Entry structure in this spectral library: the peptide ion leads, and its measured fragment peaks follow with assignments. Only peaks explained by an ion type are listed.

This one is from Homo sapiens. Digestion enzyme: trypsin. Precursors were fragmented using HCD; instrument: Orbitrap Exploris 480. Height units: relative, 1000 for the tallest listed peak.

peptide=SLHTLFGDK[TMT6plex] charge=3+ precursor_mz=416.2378
110.071 (I=216) = imm(H)
120.081 (I=1000) = imm(F)
173.129 (I=49) = a2
221.103 (I=67) = int. HT-H2O
230.170 (I=148) = tag ion
239.115 (I=84) = int. HT
246.155 (I=29) = y2^2+
251.151 (I=33) = int. LH
320.172 (I=47) = b3-H2O
334.187 (I=28) = int. LHT-H2O
338.182 (I=149) = b3
352.198 (I=24) = int. LHT
376.276 (I=519) = y1
421.219 (I=201) = b4-H2O
439.229 (I=180) = b4
491.304 (I=169) = y2
534.304 (I=120) = b5-H2O
548.324 (I=500) = y3
552.314 (I=37) = b5
695.393 (I=39) = y4
Estimated confidence: very high